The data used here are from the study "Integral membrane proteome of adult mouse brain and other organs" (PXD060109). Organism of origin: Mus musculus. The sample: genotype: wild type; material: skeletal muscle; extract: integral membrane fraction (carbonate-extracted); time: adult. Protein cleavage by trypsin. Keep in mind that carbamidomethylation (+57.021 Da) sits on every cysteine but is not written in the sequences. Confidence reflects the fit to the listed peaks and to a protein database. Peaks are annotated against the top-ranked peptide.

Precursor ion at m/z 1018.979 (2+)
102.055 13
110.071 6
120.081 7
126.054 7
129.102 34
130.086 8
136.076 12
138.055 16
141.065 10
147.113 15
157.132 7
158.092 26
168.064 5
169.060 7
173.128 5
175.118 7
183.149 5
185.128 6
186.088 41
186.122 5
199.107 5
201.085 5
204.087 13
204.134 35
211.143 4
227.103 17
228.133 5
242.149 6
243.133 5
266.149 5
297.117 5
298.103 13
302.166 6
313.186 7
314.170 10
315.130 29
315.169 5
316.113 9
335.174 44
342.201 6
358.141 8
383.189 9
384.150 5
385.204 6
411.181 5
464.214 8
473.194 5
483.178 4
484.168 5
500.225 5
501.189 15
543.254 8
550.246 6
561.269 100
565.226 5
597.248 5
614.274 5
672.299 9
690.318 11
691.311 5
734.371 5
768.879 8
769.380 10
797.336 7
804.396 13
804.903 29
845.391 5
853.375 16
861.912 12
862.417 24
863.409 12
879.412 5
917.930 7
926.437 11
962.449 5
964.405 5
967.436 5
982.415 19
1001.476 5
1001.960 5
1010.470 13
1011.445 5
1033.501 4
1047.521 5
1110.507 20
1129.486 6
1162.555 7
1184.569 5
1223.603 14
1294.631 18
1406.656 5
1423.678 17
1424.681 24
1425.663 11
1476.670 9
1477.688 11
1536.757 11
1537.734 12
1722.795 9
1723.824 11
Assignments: 561.269 = y5, 335.174 = y3, 186.088 = b2, 204.134 = y2, 129.102 = y1-H2O, 315.130 = b3, 158.092 = a2, 1424.681 = y12+i, 862.417 = y15²⁺+i, 1110.507 = y9, 982.415 = y8, 1294.631 = y11, 227.103 = int. EP, 1423.678 = y12, 853.375 = y7, 501.189 = b5, 147.113 = y1, 1223.603 = y10, 102.055 = Imm-E, 1010.470 = precursor-NH3²⁺, 298.103 = b3-NH3, 804.396 = y14²⁺, 861.912 = y15²⁺, 136.076 = Imm-Y, 690.318 = y6, 1536.757 = y13, 926.437 = y16²⁺, 769.380 = y13²⁺+i, 314.170 = int. AIE, 1722.795 = y15, 672.299 = y6-H2O, 316.113 = int. AES[Formyl], 1476.670 = b13, 130.086 = y1-NH3, 464.214 = y4, 358.141 = int. PEM, 768.879 = y13²⁺, 543.254 = y5-H2O, 169.060 = b2-NH3, 917.930 = y16-NH3²⁺, 797.336 = b8-NH3, 157.132 = int. AI-CO, 550.246 = int. KEYE, 185.128 = int. AI, 385.204 = int. AIEA, 614.274 = b6, 199.107 = int. EP-CO, 964.405 = y8-H2O, 201.085 = int. AE, 484.168 = b5-NH3, 1406.656 = y12-NH3, 597.248 = b6-NH3, 297.117 = b3-H2O, 1184.569 = b11, 186.122 = y2-H2O, 243.133 = int. IE, 483.178 = b5-H2O
Rank 1: NAES[Formyl]AIEALKEYEPEMGK
Estimated confidence: moderate, 80%
Close rivals: none found
Precursor neutral mass: 2035.943 Da